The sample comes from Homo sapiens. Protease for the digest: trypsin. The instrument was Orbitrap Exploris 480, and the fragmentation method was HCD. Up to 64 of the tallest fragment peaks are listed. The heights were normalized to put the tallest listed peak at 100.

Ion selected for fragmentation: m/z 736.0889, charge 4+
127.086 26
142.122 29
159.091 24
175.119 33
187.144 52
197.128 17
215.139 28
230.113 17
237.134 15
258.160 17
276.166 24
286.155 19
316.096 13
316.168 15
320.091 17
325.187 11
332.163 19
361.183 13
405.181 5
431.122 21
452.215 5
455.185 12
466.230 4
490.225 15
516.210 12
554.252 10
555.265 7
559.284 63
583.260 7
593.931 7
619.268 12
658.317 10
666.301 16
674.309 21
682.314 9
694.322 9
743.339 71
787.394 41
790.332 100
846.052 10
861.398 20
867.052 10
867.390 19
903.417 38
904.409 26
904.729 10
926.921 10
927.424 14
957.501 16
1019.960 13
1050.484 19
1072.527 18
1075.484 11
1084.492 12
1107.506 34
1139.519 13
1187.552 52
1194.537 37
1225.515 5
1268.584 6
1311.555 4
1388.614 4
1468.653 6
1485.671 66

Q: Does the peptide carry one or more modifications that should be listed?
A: Reportable modification: yes; oxidation on M5.

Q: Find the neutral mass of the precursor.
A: It is 2940.326 Da, since (m/z − 1.00728) × 4 gives that value.

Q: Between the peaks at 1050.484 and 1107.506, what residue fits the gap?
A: The separation is 57.022, consistent with glycine (G) at residue mass 57.021.

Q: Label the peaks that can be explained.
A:
159.09 imm. W
175.12 y1
187.14 a2
197.13 b2-18
215.14 b2
230.11 int. TQ
237.13 int. HV
320.09 int. GM[Oxidation]D
325.19 b3-18
361.18 y3
452.22 y8(2+)
455.19 int. WMH
490.23 y4
554.25 y10(2+)
583.26 int. PGHSGF
619.27 y5
666.30 y12(2+)
743.34 y14(2+)
790.33 y7
861.40 y16(2+)
867.05 y23(3+)
867.39 y23(3+) 13C
903.42 b8
926.92 y17(2+)
927.42 y17(2+) 13C
1019.96 b18(2+)
1050.48 y9
1075.48 y19-17(2+)
1107.51 y10
1194.54 y11
1388.61 y13
1468.65 y14-17
1485.67 y14

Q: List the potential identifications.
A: LTQGM[Oxidation]DIQWMHVPGHSGFIGNEEADR
Confidence: 95%
Not ruled out: -

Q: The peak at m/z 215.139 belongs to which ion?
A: m/z 215.139 represents b2, namely the first 2 residues (LT), charge 1+.

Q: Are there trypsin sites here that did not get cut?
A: No, none.